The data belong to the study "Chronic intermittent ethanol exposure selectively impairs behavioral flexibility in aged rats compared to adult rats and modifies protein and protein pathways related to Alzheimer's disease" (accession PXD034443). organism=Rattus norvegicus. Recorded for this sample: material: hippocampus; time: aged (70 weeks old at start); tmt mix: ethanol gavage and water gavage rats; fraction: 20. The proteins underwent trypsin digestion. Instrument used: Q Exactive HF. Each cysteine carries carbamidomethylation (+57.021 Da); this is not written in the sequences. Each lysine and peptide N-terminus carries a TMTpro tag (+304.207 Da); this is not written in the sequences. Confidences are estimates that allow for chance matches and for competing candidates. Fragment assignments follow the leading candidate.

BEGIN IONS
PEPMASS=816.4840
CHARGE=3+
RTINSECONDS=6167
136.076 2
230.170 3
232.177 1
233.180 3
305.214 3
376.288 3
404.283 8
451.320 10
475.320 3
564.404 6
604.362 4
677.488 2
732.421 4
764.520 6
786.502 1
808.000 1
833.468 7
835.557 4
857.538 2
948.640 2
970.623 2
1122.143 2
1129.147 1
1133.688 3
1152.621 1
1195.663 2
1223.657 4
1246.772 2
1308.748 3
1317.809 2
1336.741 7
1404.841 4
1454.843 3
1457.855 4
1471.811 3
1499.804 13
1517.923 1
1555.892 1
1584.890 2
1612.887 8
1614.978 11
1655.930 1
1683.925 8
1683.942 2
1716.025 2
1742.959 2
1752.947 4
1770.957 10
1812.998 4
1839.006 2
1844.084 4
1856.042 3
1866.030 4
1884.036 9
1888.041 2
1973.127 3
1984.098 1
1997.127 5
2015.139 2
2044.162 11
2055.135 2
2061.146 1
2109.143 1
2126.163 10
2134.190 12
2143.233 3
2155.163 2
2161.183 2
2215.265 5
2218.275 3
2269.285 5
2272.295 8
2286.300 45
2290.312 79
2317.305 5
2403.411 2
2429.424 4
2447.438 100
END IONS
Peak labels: none
ID: unassigned
Observed mass: 2446.430 Da